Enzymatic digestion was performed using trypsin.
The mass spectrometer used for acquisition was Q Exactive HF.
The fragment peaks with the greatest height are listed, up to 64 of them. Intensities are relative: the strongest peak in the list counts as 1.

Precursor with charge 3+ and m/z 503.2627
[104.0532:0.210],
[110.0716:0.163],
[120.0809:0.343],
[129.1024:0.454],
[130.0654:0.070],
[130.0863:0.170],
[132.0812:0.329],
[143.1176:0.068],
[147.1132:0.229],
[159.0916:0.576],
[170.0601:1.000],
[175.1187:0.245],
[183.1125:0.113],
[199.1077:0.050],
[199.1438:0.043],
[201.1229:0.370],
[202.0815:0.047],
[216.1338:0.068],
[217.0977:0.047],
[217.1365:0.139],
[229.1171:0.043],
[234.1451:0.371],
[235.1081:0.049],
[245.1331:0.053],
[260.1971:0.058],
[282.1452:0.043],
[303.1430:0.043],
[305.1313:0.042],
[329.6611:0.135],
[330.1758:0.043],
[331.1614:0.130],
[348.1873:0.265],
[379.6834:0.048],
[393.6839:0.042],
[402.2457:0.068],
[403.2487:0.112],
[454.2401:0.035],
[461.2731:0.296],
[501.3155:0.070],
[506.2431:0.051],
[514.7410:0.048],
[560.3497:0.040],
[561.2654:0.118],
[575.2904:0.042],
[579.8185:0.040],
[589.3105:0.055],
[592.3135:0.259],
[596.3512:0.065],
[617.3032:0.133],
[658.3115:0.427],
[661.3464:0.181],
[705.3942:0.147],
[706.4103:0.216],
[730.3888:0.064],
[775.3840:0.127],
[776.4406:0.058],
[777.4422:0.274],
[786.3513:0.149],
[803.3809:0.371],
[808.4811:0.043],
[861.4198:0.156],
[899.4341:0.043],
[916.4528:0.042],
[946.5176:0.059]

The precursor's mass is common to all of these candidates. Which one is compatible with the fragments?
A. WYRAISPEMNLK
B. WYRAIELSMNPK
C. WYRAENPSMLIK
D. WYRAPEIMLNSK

Best fit: D
The number of matched b and y ions is 5 for A, 4 for B, 5 for C and 11 for D.

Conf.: confident
Annotated peaks: 104.0532 is M immonium, 129.1024 is y1-H2O, 130.0863 is y1-NH3, 147.1132 is y1, 159.0916 is W immonium, 216.1338 is y2-H2O, 234.1451 is y2, 330.1758 is y3-H2O, 331.1614 is y3-NH3, 348.1873 is y3, 393.6839 is b6-NH3²⁺, 454.2401 is int. RAPE, 461.2731 is y4, 506.2431 is b3, 575.2904 is y5-NH3, 579.8185 is y10²⁺, 592.3135 is y5, 661.3464 is y11²⁺, 705.3942 is y6, 775.3840 is a6, 786.3513 is b6-NH3, 803.3809 is b6, 899.4341 is b7-NH3, 916.4528 is b7